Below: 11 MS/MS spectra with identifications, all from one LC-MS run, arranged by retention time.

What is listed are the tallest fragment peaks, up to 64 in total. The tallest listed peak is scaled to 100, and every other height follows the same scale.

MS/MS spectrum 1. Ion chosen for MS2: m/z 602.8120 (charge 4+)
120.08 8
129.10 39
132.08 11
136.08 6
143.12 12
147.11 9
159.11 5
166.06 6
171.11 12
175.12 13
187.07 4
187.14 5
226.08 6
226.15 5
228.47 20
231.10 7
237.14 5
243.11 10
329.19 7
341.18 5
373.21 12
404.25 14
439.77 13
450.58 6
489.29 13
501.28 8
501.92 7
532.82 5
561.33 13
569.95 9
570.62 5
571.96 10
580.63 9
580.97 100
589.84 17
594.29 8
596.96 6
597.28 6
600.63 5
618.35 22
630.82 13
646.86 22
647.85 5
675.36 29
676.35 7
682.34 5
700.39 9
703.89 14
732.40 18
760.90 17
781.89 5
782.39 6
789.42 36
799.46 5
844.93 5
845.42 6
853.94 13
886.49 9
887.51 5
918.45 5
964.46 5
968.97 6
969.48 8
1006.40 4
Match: VASTLTEEGGGGGGGGGSVAPKPPRGR [0.98]
PTMs: none | Calculated mass: 2407.2204 Da | Share of listed intensity explained: 47% | Observed mass: 2407.219 Da | Order taken from the database: V1-A2, S3-L5, P21-G26
Annotated peaks:
789.42  y(19)++
675.36  y(15)++
646.86  y(14)++
618.35  y(13)++
732.40  y(17)++
589.84  y(12)++
760.90  y(18)++
703.89  y(16)++
404.25  y(7)++
853.94  y(20)++
439.77  y(8)++
489.29  y(9)++
175.12  y(1)
561.33  y(11)++
373.21  int. ASTL
143.12  a(2)
171.11  b(2)
231.10  int. TE
845.42  y(20)-NH3++
968.97  y(22)++
450.58  y(15)+++
532.82  y(10)++
918.45  y(21)++
844.93  y(20)-H2O++
341.18  b(4)-H2O
226.15  int. PK
187.07  int. EG

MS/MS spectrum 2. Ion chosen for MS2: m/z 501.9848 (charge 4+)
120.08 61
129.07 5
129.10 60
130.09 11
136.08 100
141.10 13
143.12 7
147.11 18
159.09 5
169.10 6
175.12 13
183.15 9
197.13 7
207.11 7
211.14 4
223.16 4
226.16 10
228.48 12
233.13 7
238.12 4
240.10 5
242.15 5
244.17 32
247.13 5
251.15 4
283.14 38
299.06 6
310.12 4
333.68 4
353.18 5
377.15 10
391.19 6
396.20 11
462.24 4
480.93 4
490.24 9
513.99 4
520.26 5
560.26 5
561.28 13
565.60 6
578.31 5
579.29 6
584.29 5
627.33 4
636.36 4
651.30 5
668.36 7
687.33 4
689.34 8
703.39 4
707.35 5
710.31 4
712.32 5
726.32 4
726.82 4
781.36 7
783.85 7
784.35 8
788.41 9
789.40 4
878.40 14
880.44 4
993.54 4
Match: YFPACKKM[Oxidation]ECPFYHPK [0.90]
PTMs: oxidation on M8 | Calculated mass: 2003.9096 Da | Share of listed intensity explained: 54% | Observed mass: 2003.910 Da | Order taken from the database: Y1-F2, P3-C10, P11-H14
Annotated peaks:
136.08  Imm-Y
120.08  Imm-F
129.10  y(1)-H2O
283.14  a(2)
244.17  y(2)
147.11  y(1)
141.10  int. PA-CO
130.09  y(1)-NH3
226.16  y(2)-H2O
788.41  y(6)
565.60  y(14)+++
169.10  int. PA

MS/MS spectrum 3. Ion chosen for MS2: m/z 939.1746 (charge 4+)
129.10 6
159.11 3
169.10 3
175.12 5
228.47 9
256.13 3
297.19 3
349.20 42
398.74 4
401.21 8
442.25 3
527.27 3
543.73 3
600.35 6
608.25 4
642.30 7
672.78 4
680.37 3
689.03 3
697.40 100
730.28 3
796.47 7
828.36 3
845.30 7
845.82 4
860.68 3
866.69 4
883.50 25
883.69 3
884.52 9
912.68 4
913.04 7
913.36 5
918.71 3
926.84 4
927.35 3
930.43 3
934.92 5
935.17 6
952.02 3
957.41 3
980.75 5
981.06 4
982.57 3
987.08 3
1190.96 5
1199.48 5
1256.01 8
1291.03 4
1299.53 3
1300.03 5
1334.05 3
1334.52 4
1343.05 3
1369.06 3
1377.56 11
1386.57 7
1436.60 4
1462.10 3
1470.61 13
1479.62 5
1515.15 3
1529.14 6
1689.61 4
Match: KFNHDGEEEEEDDDYGSRTGSISSSVSVPAKPER [0.99]
PTMs: none | Calculated mass: 3752.6674 Da | Share of listed intensity explained: 79% | Observed mass: 3752.669 Da | Order taken from the database: K1-H4, G6-E7, G16-S21, A30-K31, P32-E33
Annotated peaks:
697.40  y(6)
349.20  y(6)++
883.50  y(8)
1470.61  b(27)-H2O++
1377.56  b(25)-H2O++
1256.01  b(22)++
401.21  y(3)
796.47  y(7)
845.30  b(14)++
642.30  b(5)
1386.57  b(25)++
600.35  y(5)
1529.14  b(28)++
935.17  precursor-NH3++++ isotope
1300.03  b(23)++ isotope
934.92  precursor-NH3++++
1479.62  b(27)++
1190.96  b(21)-NH3++
1199.48  b(21)++
175.12  y(1)
1334.52  b(24)-NH3++
1291.03  b(23)-NH3++
672.78  b(11)++
926.84  b(15)++
866.69  b(23)+++
398.74  y(7)++
608.25  b(10)++
1689.61  b(14)
297.19  int. PAK
689.03  y(20)+++
442.25  y(8)++
982.57  y(9)
1334.05  b(24)-H2O++
1343.05  b(24)++
543.73  b(9)++
730.28  b(12)++
527.27  b(4)
957.41  b(8)
828.36  b(7)
680.37  y(6)-NH3
1299.53  b(23)++
169.10  int. PA

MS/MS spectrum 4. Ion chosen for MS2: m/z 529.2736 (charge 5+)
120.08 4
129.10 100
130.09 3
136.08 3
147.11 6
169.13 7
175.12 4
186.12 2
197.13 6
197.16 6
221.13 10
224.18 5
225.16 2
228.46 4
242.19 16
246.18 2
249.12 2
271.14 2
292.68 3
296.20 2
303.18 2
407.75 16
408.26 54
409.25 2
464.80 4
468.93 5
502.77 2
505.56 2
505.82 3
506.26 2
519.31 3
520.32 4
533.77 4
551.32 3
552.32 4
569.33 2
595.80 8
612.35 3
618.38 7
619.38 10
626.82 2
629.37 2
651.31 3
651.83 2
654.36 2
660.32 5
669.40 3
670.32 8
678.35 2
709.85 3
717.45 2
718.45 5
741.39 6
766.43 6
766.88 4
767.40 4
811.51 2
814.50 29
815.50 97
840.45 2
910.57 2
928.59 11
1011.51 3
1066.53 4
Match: AGDRLVEVNGVNVEGETHHQVVQR [0.90]
PTMs: none | Calculated mass: 2641.3321 Da | Share of listed intensity explained: 9% | Observed mass: 2641.332 Da | Order taken from the database: A1-V6, N9-G10, G15-E16, T17-H18, Q20-V22
Annotated peaks:
595.80  y(10)++
741.39  b(7)
766.43  y(6)
660.32  y(11)++
766.88  y(13)++
175.12  y(1)
709.85  y(12)++
612.35  b(6)
1011.51  b(10)
629.37  y(5)
506.26  b(10)++
303.18  y(2)
502.77  y(8)++
840.45  b(8)
Probably co-isolated: KLPVVSSVVK, 2+, precursor 528.34. Ions: y(1) 147.11, b(2) 242.19, y(2) 246.18, y(5) 519.31, y(6) 618.38, y(7) 717.45, y(8) 814.50

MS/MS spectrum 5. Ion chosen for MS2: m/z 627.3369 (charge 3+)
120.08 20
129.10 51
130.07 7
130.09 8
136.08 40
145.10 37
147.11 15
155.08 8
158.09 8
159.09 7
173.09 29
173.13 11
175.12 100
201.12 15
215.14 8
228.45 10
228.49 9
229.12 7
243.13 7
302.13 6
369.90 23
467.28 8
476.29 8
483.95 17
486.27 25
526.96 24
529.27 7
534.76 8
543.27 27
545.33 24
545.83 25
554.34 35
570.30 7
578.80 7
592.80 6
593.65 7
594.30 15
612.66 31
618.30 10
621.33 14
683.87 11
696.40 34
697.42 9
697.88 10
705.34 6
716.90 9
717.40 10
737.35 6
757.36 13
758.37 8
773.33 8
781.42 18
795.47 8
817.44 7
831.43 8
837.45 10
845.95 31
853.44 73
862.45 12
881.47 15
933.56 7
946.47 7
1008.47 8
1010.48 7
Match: TAEENLDRRVPIPVDR [0.99]
PTMs: none | Calculated mass: 1878.9912 Da | Share of listed intensity explained: 60% | Observed mass: 1878.989 Da | Order taken from the database: T1-A2, E4-D7, P11-I12, P13-D15
Annotated peaks:
175.12  y(1)
853.44  b(15)++
145.10  a(2)
554.34  y(9)++
696.40  y(6)
845.95  y(14)-NH3++
173.09  b(2)
543.27  b(9)++
486.27  y(4)
545.83  y(9)-NH3++
545.33  y(9)-H2O++
526.96  y(13)+++
781.42  y(13)-NH3++
881.47  y(15)-NH3++
201.12  int. LD-CO
621.33  precursor-H2O+++
717.40  y(12)-NH3++ isotope
697.88  b(12)++
716.90  y(12)-NH3++
773.33  b(7)
467.28  y(8)-H2O++
158.09  y(1)-NH3
476.29  y(8)++
795.47  y(7)
155.08  b(2)-H2O
534.76  b(9)-NH3++
933.56  y(8)-H2O
229.12  int. LD
592.80  b(10)++
302.13  b(3)

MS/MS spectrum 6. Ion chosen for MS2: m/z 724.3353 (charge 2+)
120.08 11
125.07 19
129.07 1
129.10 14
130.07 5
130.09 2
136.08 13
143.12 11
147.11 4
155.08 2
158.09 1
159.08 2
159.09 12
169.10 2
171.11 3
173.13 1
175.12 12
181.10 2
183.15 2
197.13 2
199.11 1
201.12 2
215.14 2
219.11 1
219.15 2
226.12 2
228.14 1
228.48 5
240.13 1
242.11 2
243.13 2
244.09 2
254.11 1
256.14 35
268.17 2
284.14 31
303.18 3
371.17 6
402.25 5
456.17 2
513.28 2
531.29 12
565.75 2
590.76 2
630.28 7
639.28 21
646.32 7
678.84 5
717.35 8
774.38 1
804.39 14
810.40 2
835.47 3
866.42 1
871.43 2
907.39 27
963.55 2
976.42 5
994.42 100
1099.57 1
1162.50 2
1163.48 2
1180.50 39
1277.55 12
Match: GLPWSCSADEVQR [0.99]
PTMs: none | Calculated mass: 1446.6562 Da | Share of listed intensity explained: 76% | Observed mass: 1446.656 Da | Order taken from the database: G1-L2
Annotated peaks:
994.42  y(9)
1180.50  y(10)
256.14  int. PW-CO
284.14  int. PW
907.39  y(8)
639.28  y(11)++
804.39  y(7)
159.09  Imm-W
531.29  y(4)
175.12  y(1)
1277.55  y(11)
143.12  a(2)
717.35  y(6)
646.32  y(5)
630.28  y(11)-H2O++
371.17  int. PWS
402.25  y(3)
976.42  y(9)-H2O
171.11  b(2)
303.18  y(2)
268.17  b(3)
513.28  y(4)-H2O
1162.50  y(10)-H2O
590.76  y(10)++
159.08  int. SA
1163.48  y(10)-NH3
158.09  y(1)-NH3
228.14  int. VQ

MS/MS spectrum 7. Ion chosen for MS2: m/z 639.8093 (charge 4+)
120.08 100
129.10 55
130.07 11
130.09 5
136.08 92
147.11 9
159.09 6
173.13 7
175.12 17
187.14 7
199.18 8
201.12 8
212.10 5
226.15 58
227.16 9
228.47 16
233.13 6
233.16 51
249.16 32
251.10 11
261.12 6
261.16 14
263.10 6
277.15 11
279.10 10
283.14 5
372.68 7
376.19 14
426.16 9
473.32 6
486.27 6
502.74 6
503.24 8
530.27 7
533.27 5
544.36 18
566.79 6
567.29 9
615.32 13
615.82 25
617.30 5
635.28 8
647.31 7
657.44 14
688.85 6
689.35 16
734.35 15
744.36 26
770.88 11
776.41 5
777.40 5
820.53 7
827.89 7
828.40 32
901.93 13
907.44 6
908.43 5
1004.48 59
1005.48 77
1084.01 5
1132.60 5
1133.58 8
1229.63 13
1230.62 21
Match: YLLSEEEDHFSEEQYLAAVRK [0.90]
PTMs: none | Calculated mass: 2555.2180 Da | Share of listed intensity explained: 32% | Observed mass: 2555.208 Da | Order taken from the database: Y1-L2, L3-Y15, A18-R20
Annotated peaks:
120.08  Imm-F
136.08  Imm-Y
129.10  y(1)-H2O
249.16  a(2)
544.36  y(5)
657.44  y(6)
277.15  b(2)
147.11  y(1)
473.32  y(4)
130.09  y(1)-NH3
Probably co-isolated: LFDYFPKPYPNSEAAR, 3+, precursor 638.98. Ions: y(1) 175.12, b(2) 261.16, b(3) 376.19, y(5) 533.27, y(6) 647.31, y(7) 744.36, y(9) 1004.48, y(11) 1229.63

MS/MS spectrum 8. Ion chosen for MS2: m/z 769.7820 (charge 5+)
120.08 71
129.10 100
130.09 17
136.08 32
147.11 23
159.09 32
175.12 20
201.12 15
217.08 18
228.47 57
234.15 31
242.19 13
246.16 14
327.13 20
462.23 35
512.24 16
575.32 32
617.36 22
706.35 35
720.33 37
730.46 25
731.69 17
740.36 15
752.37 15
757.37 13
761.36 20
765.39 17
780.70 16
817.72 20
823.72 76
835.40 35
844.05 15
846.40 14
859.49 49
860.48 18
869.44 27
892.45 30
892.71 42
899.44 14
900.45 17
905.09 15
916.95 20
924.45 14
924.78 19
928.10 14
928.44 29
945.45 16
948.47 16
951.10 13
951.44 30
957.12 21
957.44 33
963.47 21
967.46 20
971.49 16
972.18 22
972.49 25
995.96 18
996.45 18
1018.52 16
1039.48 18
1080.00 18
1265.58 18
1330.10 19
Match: EAHAQSIGMNRLTESINRDSEEPFSSVEIQAALSK [0.90]
PTMs: none | Calculated mass: 3843.8697 Da | Share of listed intensity explained: 34% | Observed mass: 3843.874 Da | Order taken from the database: E1-N10, R11-L12, T13-E21, P23-F24, S25-V27, Q30-L33
Annotated peaks:
129.10  y(1)-H2O
823.72  b(22)+++
120.08  Imm-F
859.49  y(8)
720.33  b(7)-NH3
234.15  y(2)
730.46  y(7)
147.11  y(1)
617.36  y(6)
761.36  b(14)-NH3++
1039.48  b(10)
130.09  y(1)-NH3
780.70  b(21)+++
905.09  b(24)+++
201.12  y(4)-NH3++
846.40  y(23)+++

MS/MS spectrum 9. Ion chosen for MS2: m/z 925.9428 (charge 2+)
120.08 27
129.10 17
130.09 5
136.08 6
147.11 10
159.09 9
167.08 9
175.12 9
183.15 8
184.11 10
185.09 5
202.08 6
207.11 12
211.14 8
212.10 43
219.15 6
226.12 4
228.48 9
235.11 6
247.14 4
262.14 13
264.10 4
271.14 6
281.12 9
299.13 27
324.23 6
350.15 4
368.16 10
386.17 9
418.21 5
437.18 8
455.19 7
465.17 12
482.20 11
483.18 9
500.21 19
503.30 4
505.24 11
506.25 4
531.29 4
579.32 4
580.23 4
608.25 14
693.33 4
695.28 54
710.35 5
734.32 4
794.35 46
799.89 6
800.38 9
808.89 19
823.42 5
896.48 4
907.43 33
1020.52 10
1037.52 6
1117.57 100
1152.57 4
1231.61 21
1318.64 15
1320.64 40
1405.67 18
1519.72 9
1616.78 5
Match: FSPNSSNPIIVSCGWDK [0.99]
PTMs: none | Calculated mass: 1849.8669 Da | Share of listed intensity explained: 76% | Observed mass: 1849.871 Da | Order taken from the database: F1-S2, G14-W15
Annotated peaks:
1117.57  y(10)
695.28  y(6)
794.35  y(7)
212.10  int. PN
907.43  y(8)
299.13  int. SPN
120.08  Imm-F
1231.61  y(11)
808.89  y(15)++
500.21  int. PNSSN
1405.67  y(13)
129.10  y(1)-H2O
1318.64  y(12)
608.25  y(5)
262.14  y(2)
207.11  a(2)
505.24  y(4)
184.11  int. PN-CO
147.11  y(1)
1020.52  y(9)
167.08  int. SP-H2O
159.09  Imm-W
386.17  int. SPNS
800.38  y(15)-NH3++
1519.72  y(14)
281.12  int. SPN-H2O
211.14  int. PI
183.15  int. PI-CO
799.89  y(15)-H2O++
202.08  int. NS
324.23  int. PII
235.11  b(2)
185.09  int. SP
1616.78  y(15)
130.09  y(1)-NH3
734.32  b(7)

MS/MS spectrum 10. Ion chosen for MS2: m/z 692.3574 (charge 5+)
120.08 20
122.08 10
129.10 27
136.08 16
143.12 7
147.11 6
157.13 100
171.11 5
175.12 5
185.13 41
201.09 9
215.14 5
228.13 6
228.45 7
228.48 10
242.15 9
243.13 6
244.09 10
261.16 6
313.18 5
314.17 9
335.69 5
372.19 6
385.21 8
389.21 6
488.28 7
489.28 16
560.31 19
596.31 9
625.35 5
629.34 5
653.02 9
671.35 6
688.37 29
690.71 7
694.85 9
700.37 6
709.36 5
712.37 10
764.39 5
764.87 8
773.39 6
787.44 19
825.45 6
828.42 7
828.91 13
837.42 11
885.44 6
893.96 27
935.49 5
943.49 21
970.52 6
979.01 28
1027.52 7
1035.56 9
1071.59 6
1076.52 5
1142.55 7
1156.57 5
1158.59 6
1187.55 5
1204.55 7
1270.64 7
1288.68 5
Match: AIEALKEFNEDGALAVLQQFKDSDLSHVQNK [0.99]
PTMs: none | Calculated mass: 3456.7525 Da | Share of listed intensity explained: 69% | Observed mass: 3456.751 Da | Order taken from the database: A1-I2, L5-A13, S23-D24
Annotated peaks:
157.13  a(2)
185.13  b(2)
979.01  y(17)++
129.10  y(1)-H2O
893.96  y(15)++
943.49  y(16)++
120.08  Imm-F
828.91  y(14)-NH3++
837.42  y(14)++
244.09  int. NE
712.37  y(6)
201.09  int. EA
314.17  b(3)
694.85  b(13)++
1035.56  y(18)++
596.31  y(15)+++
242.15  int. LQ
764.87  y(13)-NH3++
385.21  b(4)
1142.55  y(10)
828.42  y(14)-H2O++
1270.64  y(11)
1027.52  y(9)
143.12  int. AV-CO
488.28  y(4)
690.71  y(18)+++
773.39  y(13)++
147.11  y(1)
885.44  y(15)-NH3++
372.19  y(3)-NH3
825.45  y(7)
389.21  y(3)
228.13  int. VQ
261.16  y(2)
764.39  y(13)-H2O++
171.11  int. AV
629.34  y(16)+++
625.35  y(5)
709.36  y(12)++

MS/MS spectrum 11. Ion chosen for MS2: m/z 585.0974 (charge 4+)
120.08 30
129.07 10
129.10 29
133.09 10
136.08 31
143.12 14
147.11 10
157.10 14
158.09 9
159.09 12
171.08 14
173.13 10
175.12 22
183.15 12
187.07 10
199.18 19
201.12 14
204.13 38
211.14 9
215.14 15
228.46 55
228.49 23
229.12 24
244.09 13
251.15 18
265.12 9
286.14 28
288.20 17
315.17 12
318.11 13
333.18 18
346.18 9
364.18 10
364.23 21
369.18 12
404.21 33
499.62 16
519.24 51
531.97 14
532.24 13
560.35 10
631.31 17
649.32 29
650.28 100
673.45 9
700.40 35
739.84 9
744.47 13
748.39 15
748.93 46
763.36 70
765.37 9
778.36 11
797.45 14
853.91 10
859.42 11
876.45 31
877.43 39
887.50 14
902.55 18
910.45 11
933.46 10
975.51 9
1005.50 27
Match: LHIPVIAPPPSLAEPLKELFR [0.90]
PTMs: none | Calculated mass: 2336.3620 Da | Share of listed intensity explained: 21% | Observed mass: 2336.360 Da | Order taken from the database: L1-H2, P4-V5, P10-E14, P15-F20
Annotated peaks:
748.93  y(13)++
700.40  y(12)++
120.08  Imm-F
175.12  y(1)
364.23  b(3)
251.15  b(2)
902.55  y(7)
499.62  y(13)+++
797.45  y(14)++
531.97  y(14)+++
744.47  b(7)
560.35  b(5)
673.45  b(6)
158.09  y(1)-NH3
Probably co-isolated: VGEVTYVELLMDAEGK, 3+, precursor 584.96. Ions: y(1) 147.11, b(2) 157.10, y(2) 204.13, b(3) 286.14, y(3) 333.18, y(4) 404.21, y(5) 519.24, b(6) 649.32, y(6) 650.28, b(7) 748.39, y(7) 763.36, y(8) 876.45

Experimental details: The sample was sourced from Homo sapiens. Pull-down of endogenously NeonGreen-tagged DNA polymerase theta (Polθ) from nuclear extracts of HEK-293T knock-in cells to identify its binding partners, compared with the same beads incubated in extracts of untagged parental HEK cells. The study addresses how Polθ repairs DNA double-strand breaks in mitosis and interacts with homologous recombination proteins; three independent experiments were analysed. Enzyme used for proteolysis: trypsin. Tandem mass spectra were obtained on Orbitrap Exploris 480 by means of HCD fragmentation.